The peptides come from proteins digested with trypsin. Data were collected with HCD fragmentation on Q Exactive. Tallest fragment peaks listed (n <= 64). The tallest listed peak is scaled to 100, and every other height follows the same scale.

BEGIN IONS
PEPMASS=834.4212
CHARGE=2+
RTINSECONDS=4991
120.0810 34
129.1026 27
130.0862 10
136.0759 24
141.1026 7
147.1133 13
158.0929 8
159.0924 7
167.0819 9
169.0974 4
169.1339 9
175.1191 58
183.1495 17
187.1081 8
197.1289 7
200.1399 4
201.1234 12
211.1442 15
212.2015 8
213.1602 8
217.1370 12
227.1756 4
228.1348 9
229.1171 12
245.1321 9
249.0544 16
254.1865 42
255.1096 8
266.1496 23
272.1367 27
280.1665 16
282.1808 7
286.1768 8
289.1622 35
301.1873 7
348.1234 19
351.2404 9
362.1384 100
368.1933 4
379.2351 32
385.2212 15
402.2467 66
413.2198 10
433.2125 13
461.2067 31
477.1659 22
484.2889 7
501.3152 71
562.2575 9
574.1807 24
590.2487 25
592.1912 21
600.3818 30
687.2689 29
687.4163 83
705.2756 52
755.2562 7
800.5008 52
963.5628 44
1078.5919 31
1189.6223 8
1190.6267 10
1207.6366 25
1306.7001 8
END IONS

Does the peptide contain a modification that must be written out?
Yes. What should be reported: trioxidation on C3.

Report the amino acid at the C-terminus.
Arginine, symbol R.

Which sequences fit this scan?
LPC[+47.9847]VEDYLSVVLNR (very likely)

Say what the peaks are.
{"imm Y": 136.0759, "y1-NH3": 158.0929, "internal SV-H2O": 169.0974, "y1": 175.1191, "a2": 183.1495, "internal SV": 187.1081, "internal LN-CO": 200.1399, "internal LS": 201.1234, "b2": 211.1442, "internal VL": 213.1602, "internal LN": 228.1348, "internal VE": 229.1171, "internal PC[+47.9847]": 249.0544, "y2-NH3": 272.1367, "internal SVV": 286.1768, "y2": 289.1622, "internal PC[+47.9847]V": 348.1234, "b3": 362.1384, "y3-NH3": 385.2212, "y3": 402.2467, "a4": 433.2125, "b4": 461.2067, "internal PC[+47.9847]VE": 477.1659, "y4-NH3": 484.2889, "y4": 501.3152, "a5": 562.2575, "b5": 590.2487, "internal PC[+47.9847]VED": 592.1912, "y5": 600.3818, "b6-H2O": 687.2689, "y6": 687.4163, "b6": 705.2756, "internal PC[+47.9847]VEDY": 755.2562, "y7": 800.5008, "y8": 963.5628, "y9": 1078.5919, "y10-H2O": 1189.6223, "y10-H2O+i": 1190.6267, "y10": 1207.6366, "y11": 1306.7001}